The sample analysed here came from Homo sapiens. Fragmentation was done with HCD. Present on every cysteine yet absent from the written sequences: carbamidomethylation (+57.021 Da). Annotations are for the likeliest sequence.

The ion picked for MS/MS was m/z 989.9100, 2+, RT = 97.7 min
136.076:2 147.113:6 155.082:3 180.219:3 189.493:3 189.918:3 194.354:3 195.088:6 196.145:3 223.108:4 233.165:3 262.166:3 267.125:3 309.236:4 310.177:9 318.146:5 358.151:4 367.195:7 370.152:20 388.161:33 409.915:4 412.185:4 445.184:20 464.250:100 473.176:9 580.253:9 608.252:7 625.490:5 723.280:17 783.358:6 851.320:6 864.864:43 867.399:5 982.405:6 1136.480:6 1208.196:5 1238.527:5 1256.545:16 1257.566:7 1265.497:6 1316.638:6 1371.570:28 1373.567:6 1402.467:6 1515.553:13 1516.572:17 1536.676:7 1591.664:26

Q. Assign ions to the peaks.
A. y1 +K (147.113), y2 +Y (310.177), y3 +G (367.195), y4 +P (464.250), y10 (1256.545), y11 +N(deam) (1371.570), y13 +GY (1591.664), y14++ +H (864.864), b3 +SYH (388.161), b4 +G (445.184), b5 +Y (608.252), b6 +N(deam) (723.280), b7 +Q (851.320), b11 (1402.467), b12 +L (1515.553), y10-H2O (1238.527), b3-H2O (370.152), a2 (223.108), a5 (580.253), internal PG (155.082), internal HG (195.088), internal PGY (318.146), internal YHG (358.151), internal HGYN(deam) (473.176), immonium Y (136.076)

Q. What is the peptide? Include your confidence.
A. SYHGYN(deam)QMMECLPGYK (confidence 99%)

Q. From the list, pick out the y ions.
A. y1, y2, y3, y4, y10, y11, y13 and y14.

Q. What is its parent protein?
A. Latent-transforming growth factor beta-binding protein 1 (LTBP1, Q14766), residues 602 to 617.